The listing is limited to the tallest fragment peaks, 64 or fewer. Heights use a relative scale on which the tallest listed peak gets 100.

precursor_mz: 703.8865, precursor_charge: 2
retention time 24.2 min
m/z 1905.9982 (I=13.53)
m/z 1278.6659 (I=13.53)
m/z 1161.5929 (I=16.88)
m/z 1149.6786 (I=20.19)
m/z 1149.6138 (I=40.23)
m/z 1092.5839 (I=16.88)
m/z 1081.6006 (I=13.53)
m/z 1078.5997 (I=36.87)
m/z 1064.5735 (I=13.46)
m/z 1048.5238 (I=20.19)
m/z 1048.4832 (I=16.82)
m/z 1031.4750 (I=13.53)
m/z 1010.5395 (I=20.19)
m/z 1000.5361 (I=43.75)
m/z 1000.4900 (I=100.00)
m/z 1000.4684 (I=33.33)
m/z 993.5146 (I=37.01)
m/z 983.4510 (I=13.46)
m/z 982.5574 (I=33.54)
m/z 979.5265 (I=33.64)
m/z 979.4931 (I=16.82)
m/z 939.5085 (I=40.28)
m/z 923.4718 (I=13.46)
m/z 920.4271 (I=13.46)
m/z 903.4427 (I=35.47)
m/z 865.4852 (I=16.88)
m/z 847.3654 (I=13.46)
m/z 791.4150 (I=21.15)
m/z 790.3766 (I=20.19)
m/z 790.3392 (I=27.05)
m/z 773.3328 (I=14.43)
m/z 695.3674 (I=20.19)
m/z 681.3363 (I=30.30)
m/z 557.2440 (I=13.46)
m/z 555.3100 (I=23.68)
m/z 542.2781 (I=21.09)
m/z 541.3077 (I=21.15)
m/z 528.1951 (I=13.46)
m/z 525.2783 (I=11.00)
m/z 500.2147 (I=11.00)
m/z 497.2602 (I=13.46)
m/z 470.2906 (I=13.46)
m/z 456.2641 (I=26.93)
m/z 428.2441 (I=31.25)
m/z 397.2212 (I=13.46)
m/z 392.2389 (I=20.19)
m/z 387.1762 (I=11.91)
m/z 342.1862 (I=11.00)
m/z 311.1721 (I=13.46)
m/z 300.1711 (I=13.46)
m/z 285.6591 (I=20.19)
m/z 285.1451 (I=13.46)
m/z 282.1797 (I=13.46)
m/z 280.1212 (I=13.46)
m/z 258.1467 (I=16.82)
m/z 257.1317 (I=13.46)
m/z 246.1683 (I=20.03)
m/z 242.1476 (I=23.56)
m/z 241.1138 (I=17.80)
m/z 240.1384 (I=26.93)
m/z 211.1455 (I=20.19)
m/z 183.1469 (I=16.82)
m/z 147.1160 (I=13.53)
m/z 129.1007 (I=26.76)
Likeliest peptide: KEAVNYSQQLVK
Reliability: confident
Other contenders: none found
Modified residues: none; Chemical formula: C62H103N17O20; Calculated mass: 1405.7565 Da; Mass error: +1.4 ppm; Share of listed intensity explained: 29%; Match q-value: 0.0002; Organism: Mus musculus; Order not fixed by the main ion series: Y6-Q9
Ions assigned:
ion	m/z
y1	147.1160
b2-H2O	240.1384
b2-NH3	241.1138
b2	258.1467
b3-H2O	311.1721
b4	428.2441
y4-NH3	470.2906
b5-NH3	525.2783
parent-NH3 2+	695.3674
y7	865.4852
b8-NH3	903.4427
y8	979.5265
b9-NH3	1031.4750
b9	1048.5238
y9	1078.5997
y10	1149.6138
b10	1161.5929
y11	1278.6659

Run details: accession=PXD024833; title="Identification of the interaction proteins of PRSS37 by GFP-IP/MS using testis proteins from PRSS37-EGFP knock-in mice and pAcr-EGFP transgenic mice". The specimen is from Mus musculus. Conditions of this sample: material: testis; genotype: PRSS37-EGFP knock-in heterozygous; extract: anti-GFP immunoprecipitation. Protein digestion was performed with trypsin. Instrument of acquisition: TripleTOF 5600.